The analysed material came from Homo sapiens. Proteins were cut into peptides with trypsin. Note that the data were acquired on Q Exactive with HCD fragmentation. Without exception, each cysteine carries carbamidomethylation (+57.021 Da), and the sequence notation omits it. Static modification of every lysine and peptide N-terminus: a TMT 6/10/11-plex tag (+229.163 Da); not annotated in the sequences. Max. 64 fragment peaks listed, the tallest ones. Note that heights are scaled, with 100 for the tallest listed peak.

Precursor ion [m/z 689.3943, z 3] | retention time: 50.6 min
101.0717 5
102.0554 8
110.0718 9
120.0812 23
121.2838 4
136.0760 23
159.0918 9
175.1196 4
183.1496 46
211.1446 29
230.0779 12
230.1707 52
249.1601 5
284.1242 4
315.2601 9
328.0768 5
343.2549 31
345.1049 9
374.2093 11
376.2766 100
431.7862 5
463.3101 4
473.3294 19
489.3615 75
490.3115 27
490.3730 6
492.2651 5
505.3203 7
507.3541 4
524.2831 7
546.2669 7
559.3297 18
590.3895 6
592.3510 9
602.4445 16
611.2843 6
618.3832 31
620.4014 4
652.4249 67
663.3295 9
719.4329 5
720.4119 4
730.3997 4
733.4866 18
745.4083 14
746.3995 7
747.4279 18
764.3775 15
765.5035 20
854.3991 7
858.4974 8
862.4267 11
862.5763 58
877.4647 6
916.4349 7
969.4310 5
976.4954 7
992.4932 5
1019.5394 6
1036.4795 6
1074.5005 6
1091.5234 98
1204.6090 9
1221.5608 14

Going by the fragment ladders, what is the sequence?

The neutral mass of the precursor (m/z 689.3943, 3+) is 2065.161 Da.

y series, C-terminal end first, starting from the mass of water plus a proton (19.018):
y1 376.2766: +357.2588 = K(+229.16)
y2 489.3615: +113.0849 = L/I
y3 652.4249: +163.0634 = Y
y4 765.5035: +113.0786 = L/I
Taking the last y ion from MH+ leaves 1300.66 = a stretch that the mass alone does not identify

b ions, from the N-terminus, starting at a proton (1.007):
b1 343.2549: +342.2476 = L/I with the terminal +229.16
b3 618.3832: +275.1283 = a gap that may be F + Q (this step gives no order)
b4 747.4279: +129.0447 = E
b6 976.4954: +229.0675 = a gap that may be D + N (this step gives no order)
b7 1091.5234: +115.0280 = D
b8 1204.6090: +113.0856 = L/I

Between the cleavages of b 1204.6090 and y 765.5035, by the precursor mass: 97.06 = P

Combined: L<275.1283>E<229.0675>DLPLYLK. These steps give only the mass of each gap. Any L could be I.

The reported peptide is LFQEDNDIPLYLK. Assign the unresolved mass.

275.1283: FQ, 275.127 by calculation
229.0675: DN, 229.070 by calculation
The peptide's calculated mass is 2065.150 Da.

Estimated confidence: 99%
Fragment matches:
ion	m/z
Q immonium	101.0717
E immonium	102.0554
F immonium	120.0812
Y immonium	136.0760
int IP-CO	183.1496
int IP	211.1446
int DN	230.0779
intact tag	230.1707
a1+	315.2601
b1+	343.2549
int DND	345.1049
int PLY	374.2093
y1+	376.2766
y5++	431.7862
y2+	489.3615
a3+	590.3895
b3+	618.3832
y3+	652.4249
a4+	719.4329
b4-NH3+	730.3997
b4+	747.4279
y4+	765.5035
b6+	976.4954
b7-NH3+	1074.5005
b7+	1091.5234
b8+	1204.6090